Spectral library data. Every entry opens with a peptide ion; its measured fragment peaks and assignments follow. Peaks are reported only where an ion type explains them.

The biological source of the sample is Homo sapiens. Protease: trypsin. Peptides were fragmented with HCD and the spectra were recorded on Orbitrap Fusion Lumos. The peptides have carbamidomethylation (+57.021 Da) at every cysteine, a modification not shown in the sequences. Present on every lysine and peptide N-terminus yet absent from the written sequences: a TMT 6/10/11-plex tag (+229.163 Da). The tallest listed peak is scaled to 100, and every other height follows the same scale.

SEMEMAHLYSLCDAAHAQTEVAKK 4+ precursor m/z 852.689
110.071[69%][immonium H] 136.075[4%][immonium Y] 209.102[6%][internal-AH] 230.170[18%][whole tag] 376.276[13%][y1]
523.236[73%][b7^2] 567.366[5%][y6^2] 579.778[28%][b8^2] 631.399[13%][y7^2] 661.310[11%][b9^2]
666.917[18%][y8^2] 695.821[18%][b10-H2O^2] 704.827[10%][b10^2] 706.329[25%][b4] 735.448[31%][y9^2]
750.734[5%][y16^3] 752.359[10%][b11-H2O^2] 770.967[12%][y10^2] 804.570[10%][y3] 806.488[16%][y11^2]
837.368[34%][b5] 841.373[7%][b12^2] 863.997[19%][y12^2] 898.897[14%][b13^2] 903.638[6%][y4]
908.405[100%][b6] 934.412[10%][b14^2] 944.012[22%][y13^2] 969.936[8%][b15^2] 1000.547[14%][y14^2]
1032.675[7%][y5] 1038.460[5%][b16^2] 1044.069[20%][y15^2] 1045.462[9%][b7] 1117.094[5%][y16-NH3^2]
1125.594[22%][y16^2] 1126.100[34%][y16^2+i] 1133.731[11%][y6] 1182.147[9%][y17^2] 1261.779[13%][y7]
1332.815[11%][y8]
Confidence in the match: 0.99

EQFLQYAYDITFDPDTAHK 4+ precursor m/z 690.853
110.071[7%][immonium H] 120.080[51%][immonium F] 136.075[98%][immonium Y] 207.112[17%][internal-YA-CO] 213.087[12%][internal-DP]
215.139[9%][internal-IT] 230.170[33%][whole tag] 235.107[10%][internal-YA] 242.149[6%][internal-LQ] 257.170[7%][y2^2]
279.097[14%][internal-YD] 312.155[7%][internal-DIT-H2O] 314.135[9%][internal-PDT] 330.166[6%][internal-DIT] 343.211[16%][y4^2]
350.135[13%][internal-AYD] 359.213[7%][b1] 364.150[12%][internal-TFD] 376.276[66%][y1] 440.248[7%][y6-H2O^2]
449.253[90%][y6^2] 487.271[31%][b2] 506.768[16%][y7^2] 513.335[44%][y2] 580.302[12%][y8^2]
584.371[19%][y3] 606.344[13%][a3] 630.823[20%][y9^2] 631.326[24%][y9^2+i] 634.340[82%][b3]
685.417[20%][y4] 687.374[12%][y10^2] 719.425[6%][a4] 747.423[56%][b4] 800.440[6%][y5]
847.486[11%][a5] 875.481[100%][b5] 897.498[63%][y6] 1012.525[17%][y7] 1038.541[16%][b6]
1109.573[16%][b7] 1159.588[9%][y8]
Confidence in the match: 0.99

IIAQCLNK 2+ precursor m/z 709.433
230.170[100%][whole tag] 315.260[31%][a1] 343.255[50%][b1] 376.277[27%][y1] 428.345[6%][a2]
456.340[33%][b2] 490.319[16%][y2] 527.376[19%][b3] 603.404[12%][y3] 627.441[4%][a4]
655.435[15%][b4] 700.428[4%][prec-H2O^2] 700.919[18%][prec-NH3^2] 763.435[24%][y4] 787.471[5%][a5]
815.466[14%][b5] 874.460[6%][y5-NH3] 891.489[15%][y5] 928.545[9%][b6] 962.528[36%][y6]
1042.599[10%][b7] 1058.586[2%][y7-NH3] 1075.613[46%][y7]
Confidence in the match: 0.99

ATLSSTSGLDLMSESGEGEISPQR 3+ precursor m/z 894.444
167.081[5%][internal-SP-H2O] 175.119[30%][y1] 185.092[6%][internal-SP] 187.071[11%][internal-GE] 199.071[8%][internal-SE-H2O]
201.123[10%][internal-LS] 217.082[8%][internal-SE] 226.119[9%][internal-PQ] 229.118[5%][internal-LD] 230.170[30%][whole tag]
286.140[9%][internal-GLD] 301.207[8%][b1] 303.178[5%][y2] 373.171[19%][internal-SGLD] 383.204[24%][y3-NH3]
400.231[46%][y3] 402.255[15%][b2] 470.236[10%][y4-NH3] 487.263[82%][y4] 515.339[22%][b3]
600.346[30%][y5] 602.371[36%][b4] 671.391[9%][b5-H2O] 689.404[26%][b5] 729.393[6%][y6]
772.447[13%][b6-H2O] 786.410[45%][y7] 790.449[35%][b6] 877.482[25%][b7] 915.457[10%][y8]
934.504[55%][b8] 972.472[40%][y9] 1019.596[6%][a9] 1047.587[16%][b9] 1059.508[54%][y10]
1144.607[7%][b10-H2O] 1162.613[100%][b10] 1188.556[21%][y11] 1258.564[9%][y12-NH3]
Confidence in the match: 0.99